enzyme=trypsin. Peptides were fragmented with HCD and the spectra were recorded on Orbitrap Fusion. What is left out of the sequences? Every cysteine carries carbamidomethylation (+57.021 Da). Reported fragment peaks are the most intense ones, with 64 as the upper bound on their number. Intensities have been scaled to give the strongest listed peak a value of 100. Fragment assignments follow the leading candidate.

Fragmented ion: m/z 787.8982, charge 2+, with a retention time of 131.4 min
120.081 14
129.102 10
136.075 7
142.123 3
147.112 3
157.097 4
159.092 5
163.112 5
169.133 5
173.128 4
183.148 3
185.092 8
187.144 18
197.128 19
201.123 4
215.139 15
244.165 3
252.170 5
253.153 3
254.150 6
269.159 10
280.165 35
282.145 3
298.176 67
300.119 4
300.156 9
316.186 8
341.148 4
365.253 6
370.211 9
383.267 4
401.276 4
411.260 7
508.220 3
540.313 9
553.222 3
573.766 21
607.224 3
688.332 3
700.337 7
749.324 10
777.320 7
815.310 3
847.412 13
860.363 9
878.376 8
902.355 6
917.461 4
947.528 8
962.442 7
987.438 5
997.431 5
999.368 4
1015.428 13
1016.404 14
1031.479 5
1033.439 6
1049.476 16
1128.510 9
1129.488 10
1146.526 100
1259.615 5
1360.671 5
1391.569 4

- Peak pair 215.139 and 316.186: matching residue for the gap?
  Gap: 101.047 | Match: threonine (T) | Residue mass: 101.048

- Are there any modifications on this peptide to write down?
  No.

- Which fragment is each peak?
  269.159 y2; 370.211 y3; 540.313 y5; 700.337 y6; 847.412 y7; 962.442 y8; 1049.476 y9; 1146.526 y10; 573.766 y10++; 1259.615 y11; 1360.671 y12; 215.139 b2; 316.186 b3; 1128.510 y10-H2O; 197.128 b2-H2O; 298.176 b3-H2O; 411.260 b4-H2O; 187.144 a2; 157.097 internal-PS-CO; 185.092 internal-PS; 300.119 internal-PSD; 120.081 imm(F)

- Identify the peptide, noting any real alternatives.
  LTTLPSDFCGLTHL (almost certain)

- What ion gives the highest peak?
  It is y10 at m/z 1146.526: the last 10 residues (PSDFCGLTHL), charge 1+.